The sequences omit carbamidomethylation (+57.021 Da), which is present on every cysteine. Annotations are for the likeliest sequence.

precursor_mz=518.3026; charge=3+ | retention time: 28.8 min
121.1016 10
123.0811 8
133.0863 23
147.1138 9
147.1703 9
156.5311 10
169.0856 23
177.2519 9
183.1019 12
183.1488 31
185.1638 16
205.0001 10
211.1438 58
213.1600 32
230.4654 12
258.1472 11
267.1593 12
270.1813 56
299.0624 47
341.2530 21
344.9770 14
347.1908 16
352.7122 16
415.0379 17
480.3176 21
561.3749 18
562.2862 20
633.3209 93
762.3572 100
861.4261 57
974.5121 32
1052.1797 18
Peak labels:
147.1138 → y1 +K
347.1908 → y3 +AE
562.2862 → y5 +SQ
633.3209 → y6 +A
762.3572 → y7 +Q[+0.9840]
861.4261 → y8 +V
974.5121 → y9 +I
213.1600 → b2 +VL
270.1813 → b3 +G
258.1472 → y2-H2O
561.3749 → b6-H2O
185.1638 → a2
183.1488 → int PI-CO
211.1438 → int PI
Proposed sequence: VLGVPIIVQ[+0.9840]ASQAEK
Confidence: very high, 99%
Modified residues: deamidation on Q9 | Error: -0.8 ppm | Share of listed intensity explained: 65% | Bonds covered: 9 of 14 | Protein's organism: Homo sapiens | Neutral mass: 1551.886 Da | Order not fixed by the main ion series: V1-L2, V4-I6, S11-Q12, A13-E14

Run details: The origin of the sample is Homo sapiens. Experimental condition: run type: fraction series; strain: HEK293; material: cells; fraction: 15. Digestion protease: trypsin. Fragmentation type: HCD.